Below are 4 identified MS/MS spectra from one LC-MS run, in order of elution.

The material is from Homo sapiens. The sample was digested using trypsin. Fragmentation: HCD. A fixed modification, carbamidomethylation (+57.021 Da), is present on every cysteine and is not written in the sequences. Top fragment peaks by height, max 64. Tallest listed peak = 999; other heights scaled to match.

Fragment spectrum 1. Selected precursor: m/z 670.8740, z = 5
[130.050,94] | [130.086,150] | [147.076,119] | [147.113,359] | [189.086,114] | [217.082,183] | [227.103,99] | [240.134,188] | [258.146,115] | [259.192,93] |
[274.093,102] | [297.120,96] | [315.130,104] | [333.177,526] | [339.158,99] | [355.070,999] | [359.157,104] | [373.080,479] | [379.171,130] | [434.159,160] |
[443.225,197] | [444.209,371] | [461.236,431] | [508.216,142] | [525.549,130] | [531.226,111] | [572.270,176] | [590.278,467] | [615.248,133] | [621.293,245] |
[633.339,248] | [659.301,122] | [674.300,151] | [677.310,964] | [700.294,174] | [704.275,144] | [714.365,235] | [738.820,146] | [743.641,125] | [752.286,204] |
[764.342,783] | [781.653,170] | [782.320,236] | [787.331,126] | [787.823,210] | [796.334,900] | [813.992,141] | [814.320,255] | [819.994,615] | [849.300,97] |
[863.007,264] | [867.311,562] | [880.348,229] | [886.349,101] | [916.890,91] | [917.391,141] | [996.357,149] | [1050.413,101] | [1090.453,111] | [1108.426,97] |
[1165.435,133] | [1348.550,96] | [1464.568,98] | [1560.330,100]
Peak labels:
mz,ion
147.11,y1 +K
333.18,y3 +GE
461.24,y4 +Q
590.28,y5 +E
677.31,y6 +S
339.16,y6(2+)
764.34,y7 +S
880.35,y16(2+)
359.16,b3 +KDD
704.28,b6 +SEE
1090.45,b9 +EKE
674.30,b11(2+) +KE
738.82,b12(2+) +E
796.33,b13(2+) +D
531.23,b13(3+)
916.89,b16(2+) +PGS
700.29,b18(3+) +HE
781.65,b20(3+) +ED
819.99,b21(3+) +D
863.01,b22(3+) +E
130.09,y1-NH3
258.15,y2-H2O
443.23,y4-H2O
444.21,y4-NH3
572.27,y5-H2O
659.30,y6-H2O
227.10,b2-NH3
787.33,b13-H2O(2+)
787.82,b13-NH3(2+)
189.09,int. SE-CO
217.08,int. SE
297.12,int. EQG-H2O
315.13,int. EQG
379.17,int. PGSH
508.22,int. PGSHE
917.39,b16(2+)+i
Best hit: KDDSEEEKEKEEDPGSHEEDDESSEQGEK
Confidence: confident
Bonds covered: 16 of 28
Protein: Sarcoplasmic reticulum histidine-rich calcium-binding protein (HRC, P23327)
Protein's organism: Homo sapiens

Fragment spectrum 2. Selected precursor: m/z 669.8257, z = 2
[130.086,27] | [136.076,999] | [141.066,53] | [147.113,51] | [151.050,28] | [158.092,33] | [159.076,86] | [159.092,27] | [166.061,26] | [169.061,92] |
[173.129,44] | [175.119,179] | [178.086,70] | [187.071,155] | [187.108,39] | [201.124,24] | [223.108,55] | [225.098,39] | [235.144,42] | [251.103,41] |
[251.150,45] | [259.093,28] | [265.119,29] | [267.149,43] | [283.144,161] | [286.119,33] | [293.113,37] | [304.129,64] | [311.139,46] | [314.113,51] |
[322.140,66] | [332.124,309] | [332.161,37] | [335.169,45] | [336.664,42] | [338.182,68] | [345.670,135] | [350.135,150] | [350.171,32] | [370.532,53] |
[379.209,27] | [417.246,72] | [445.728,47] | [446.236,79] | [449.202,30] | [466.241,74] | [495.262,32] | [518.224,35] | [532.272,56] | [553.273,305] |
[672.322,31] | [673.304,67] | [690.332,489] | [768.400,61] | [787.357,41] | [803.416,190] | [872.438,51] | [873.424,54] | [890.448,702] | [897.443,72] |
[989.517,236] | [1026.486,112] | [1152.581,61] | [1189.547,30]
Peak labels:
mz,ion
175.12,y1 +R
379.21,y3 +GF
466.24,y4 +S
553.27,y5 +S
690.33,y6 +H
345.67,y6(2+)
803.42,y7 +I
890.45,y8 +S
445.73,y8(2+)
989.52,y9 +V
495.26,y9(2+)
1152.58,y10 +Y
187.07,b2 +(ac)-GS
350.14,b3 +Y
449.20,b4 +V
158.09,y1-NH3
672.32,y6-H2O
673.30,y6-NH3
336.66,y6-H2O(2+)
872.44,y8-H2O
169.06,b2-H2O
332.12,b3-H2O
518.22,b5-H2O
159.08,a2
322.14,a3
173.13,int. SI-CO
187.11,int. VS
201.12,int. SI
223.11,int. SY-CO
225.10,int. HS
251.10,int. SY
251.15,int. IH
332.16,int. SYV-H2O
338.18,int. SIH
350.17,int. SYV
136.08,imm Y
Best hit: (ac)-GSYVSIHSSGFR
Confidence: confident
Bonds covered: 9 of 11

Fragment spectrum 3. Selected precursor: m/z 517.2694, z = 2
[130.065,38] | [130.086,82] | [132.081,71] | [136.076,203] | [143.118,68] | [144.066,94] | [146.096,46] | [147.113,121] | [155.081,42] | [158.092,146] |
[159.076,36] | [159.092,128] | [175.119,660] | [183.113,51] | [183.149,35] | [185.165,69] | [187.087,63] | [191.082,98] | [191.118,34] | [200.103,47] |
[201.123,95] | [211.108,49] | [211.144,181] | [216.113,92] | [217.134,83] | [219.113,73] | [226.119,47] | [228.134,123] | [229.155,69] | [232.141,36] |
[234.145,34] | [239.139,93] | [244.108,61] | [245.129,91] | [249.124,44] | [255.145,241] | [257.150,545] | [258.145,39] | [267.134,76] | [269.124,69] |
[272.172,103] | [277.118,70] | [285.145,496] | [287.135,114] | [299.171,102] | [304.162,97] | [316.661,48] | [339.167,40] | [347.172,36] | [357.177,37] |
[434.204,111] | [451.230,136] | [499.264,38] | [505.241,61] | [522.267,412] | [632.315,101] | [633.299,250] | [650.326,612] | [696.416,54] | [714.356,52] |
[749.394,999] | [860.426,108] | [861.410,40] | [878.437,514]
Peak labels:
mz,ion
175.12,y1 +R
304.16,y2 +E
451.23,y3 +F
522.27,y4 +A
650.33,y5 +Q
749.39,y6 +V
878.44,y7 +E
285.15,b2 +(ac)-LE
158.09,y1-NH3
287.14,y2-NH3
434.20,y3-NH3
505.24,y4-NH3
632.32,y5-H2O
633.30,y5-NH3
316.66,y5-H2O(2+)
860.43,y7-H2O
861.41,y7-NH3
267.13,b2-H2O
257.15,a2
191.12,int. AF-CO
200.10,int. QA
219.11,int. AF
228.13,int. VQ
249.12,int. FE-CO
277.12,int. FE
299.17,int. VQA
339.17,int. EVQ-H2O
347.17,int. QAF
357.18,int. EVQ
Best hit: (ac)-LEVQAFER
Confidence: confident
Bonds covered: 7 of 7
Protein: Calsequestrin-2 (CASQ2, O14958)
Protein's organism: Homo sapiens

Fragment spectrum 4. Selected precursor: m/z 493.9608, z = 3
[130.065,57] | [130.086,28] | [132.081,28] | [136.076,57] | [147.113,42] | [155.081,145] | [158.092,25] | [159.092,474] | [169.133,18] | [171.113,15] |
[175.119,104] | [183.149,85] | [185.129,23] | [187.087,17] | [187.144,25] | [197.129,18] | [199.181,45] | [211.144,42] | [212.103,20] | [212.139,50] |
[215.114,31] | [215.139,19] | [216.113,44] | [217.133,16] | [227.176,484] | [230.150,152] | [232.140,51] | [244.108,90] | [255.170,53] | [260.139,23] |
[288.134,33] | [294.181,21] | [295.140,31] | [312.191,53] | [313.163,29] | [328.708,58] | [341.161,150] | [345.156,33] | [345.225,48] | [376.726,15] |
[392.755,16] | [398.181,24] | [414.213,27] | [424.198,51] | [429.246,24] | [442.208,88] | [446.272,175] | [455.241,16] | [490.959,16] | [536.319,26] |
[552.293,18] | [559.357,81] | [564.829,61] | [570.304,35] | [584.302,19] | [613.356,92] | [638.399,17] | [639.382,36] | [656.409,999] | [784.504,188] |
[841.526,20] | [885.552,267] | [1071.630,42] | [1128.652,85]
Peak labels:
mz,ion
175.12,y1 +R
232.14,y2 +G
345.23,y3 +I
446.27,y4 +T
559.36,y5 +I
656.41,y6 +P
328.71,y6(2+)
784.50,y7 +K
392.76,y7(2+)
885.55,y8 +T
1071.63,y9 +W
536.32,y9(2+)
1128.65,y10 +G
564.83,y10(2+)
613.36,y11(2+) +P
255.17,b2 +(ac)-LV
158.09,y1-NH3
215.11,y2-NH3
429.25,y4-NH3
638.40,y6-H2O
639.38,y6-NH3
227.18,a2
155.08,int. PG
169.13,int. VP-CO
171.11,int. IG
183.15,int. PI-CO
187.14,int. IT-CO
197.13,int. VP
211.14,int. PI
212.14,int. TK-H2O
215.14,int. IT
216.11,int. GW-CO
230.15,int. TK
244.11,int. GW
260.14,int. WT-CO
288.13,int. WT
294.18,int. PIT-H2O
312.19,int. PIT
341.16,int. PGW
345.16,int. GWT
442.21,int. PGWT
570.30,int. PGWTK
159.09,imm W
Best hit: (ac)-LVPGWTKPITIGR
Confidence: confident
Bonds covered: 11 of 12
Protein: Isocitrate dehydrogenase [NADP], mitochondrial (IDH2, P48735)
Protein's organism: Homo sapiens